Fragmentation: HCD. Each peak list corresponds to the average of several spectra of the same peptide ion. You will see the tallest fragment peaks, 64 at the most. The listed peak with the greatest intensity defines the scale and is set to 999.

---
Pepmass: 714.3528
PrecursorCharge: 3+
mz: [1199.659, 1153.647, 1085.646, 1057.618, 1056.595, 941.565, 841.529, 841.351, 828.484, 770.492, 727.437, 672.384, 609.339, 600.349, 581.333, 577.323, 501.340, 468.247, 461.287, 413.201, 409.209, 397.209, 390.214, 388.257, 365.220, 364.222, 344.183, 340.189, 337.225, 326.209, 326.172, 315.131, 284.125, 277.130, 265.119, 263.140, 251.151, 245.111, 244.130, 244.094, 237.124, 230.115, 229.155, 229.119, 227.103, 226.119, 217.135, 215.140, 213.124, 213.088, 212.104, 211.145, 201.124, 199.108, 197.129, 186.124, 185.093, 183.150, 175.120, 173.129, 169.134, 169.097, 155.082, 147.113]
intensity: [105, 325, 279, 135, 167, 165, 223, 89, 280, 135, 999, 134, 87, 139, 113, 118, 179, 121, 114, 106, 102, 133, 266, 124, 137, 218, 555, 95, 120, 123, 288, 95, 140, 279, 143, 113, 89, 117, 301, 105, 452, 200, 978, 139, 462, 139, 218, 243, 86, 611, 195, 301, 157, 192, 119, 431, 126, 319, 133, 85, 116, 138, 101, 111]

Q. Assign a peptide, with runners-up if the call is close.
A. TYFDNEAFPDLTPELGALK
Confidence in the match: confident
Not ruled out: none found

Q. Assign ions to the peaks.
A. y1 147.11 | a2 237.12 | b2 265.12 | int(NEA) 315.13 | int(PDL) 326.17 | int(PEL) 340.19 | y7 2+ 364.22 | y4 388.26 | int(PELG) 397.21 | int(PELGA) 468.25 | y5 501.34 | y11 2+ 577.32 | int(PELGAL) 581.33 | y7 727.44 | y8 828.48 | y9 941.57 | y10 1056.60 | y11 1153.65